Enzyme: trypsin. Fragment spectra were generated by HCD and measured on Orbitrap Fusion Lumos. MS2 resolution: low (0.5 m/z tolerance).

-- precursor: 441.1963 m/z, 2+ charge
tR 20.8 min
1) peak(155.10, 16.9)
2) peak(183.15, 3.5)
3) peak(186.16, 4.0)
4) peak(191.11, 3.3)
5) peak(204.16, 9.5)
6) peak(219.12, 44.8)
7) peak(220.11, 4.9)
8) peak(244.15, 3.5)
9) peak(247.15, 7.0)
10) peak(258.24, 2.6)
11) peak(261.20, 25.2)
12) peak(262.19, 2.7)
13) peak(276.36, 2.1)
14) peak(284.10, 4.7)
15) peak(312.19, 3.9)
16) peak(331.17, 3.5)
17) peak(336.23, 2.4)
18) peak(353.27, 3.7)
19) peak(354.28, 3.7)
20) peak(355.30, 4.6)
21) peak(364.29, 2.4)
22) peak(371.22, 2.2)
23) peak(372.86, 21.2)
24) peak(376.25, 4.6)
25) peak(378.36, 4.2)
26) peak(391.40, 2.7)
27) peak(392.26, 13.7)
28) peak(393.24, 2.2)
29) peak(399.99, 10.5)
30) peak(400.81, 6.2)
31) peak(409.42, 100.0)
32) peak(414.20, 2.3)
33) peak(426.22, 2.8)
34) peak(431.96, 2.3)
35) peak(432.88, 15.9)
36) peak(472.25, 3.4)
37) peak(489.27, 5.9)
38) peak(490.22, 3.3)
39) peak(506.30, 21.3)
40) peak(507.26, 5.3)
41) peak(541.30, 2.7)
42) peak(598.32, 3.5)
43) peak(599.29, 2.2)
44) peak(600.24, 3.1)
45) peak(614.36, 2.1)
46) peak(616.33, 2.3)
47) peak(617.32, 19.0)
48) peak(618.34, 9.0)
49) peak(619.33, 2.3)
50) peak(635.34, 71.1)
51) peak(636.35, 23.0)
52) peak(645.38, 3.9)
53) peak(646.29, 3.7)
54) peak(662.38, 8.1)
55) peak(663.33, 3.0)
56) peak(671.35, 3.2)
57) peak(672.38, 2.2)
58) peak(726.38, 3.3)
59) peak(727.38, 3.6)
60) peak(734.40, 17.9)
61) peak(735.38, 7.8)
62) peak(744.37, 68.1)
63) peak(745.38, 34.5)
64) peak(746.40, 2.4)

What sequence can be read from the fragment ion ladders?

Taking the precursor at m/z 441.1963 with its charge of 2+, we get a neutral mass of 880.378 Da.

With water plus a proton (19.018) as the starting point, the y ladder from the C-terminus reads:
y2 204.16: +185.14 = possibly A + N, or G + K/Q
y3 261.20: +57.04 = G
y4 392.26: +131.06 = M
y5 506.30: +114.04 = N
y6 635.34: +129.04 = E
y7 734.40: +99.06 = V
Gap from the last y ion to MH+: 146.99 = a gap consistent with F, or M(+15.99)

The b series goes from the N-terminus, and its starting value is a proton (1.007):
b2 247.15: +246.14 = possibly D + M, or F + V, or M(+15.99) + V
b3 376.25: +129.10 = E

These steps get as far as (146.99 Da)VENMG(185.14 Da), leaving the gaps open.

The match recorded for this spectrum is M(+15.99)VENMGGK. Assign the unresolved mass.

Gap 146.99 -> M(+15.99) (147.035)
Gap 185.14 -> GK (185.116)
The whole peptide comes to 880.378 Da, against 880.378 measured.

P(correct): 0.99
What each peak is: [(635.34, "y6"), (219.12, "a2"), (261.20, "y3"), (636.35, "y6 13C"), (506.30, "y5"), (617.32, "y6-H2O"), (734.40, "y7"), (392.26, "y4"), (204.16, "y2"), (247.15, "b2"), (489.27, "y5-NH3"), (507.26, "y5 13C"), (376.25, "b3"), (186.16, "y2-H2O"), (244.15, "y3-NH3"), (472.25, "b4-H2O"), (393.24, "y4 13C")]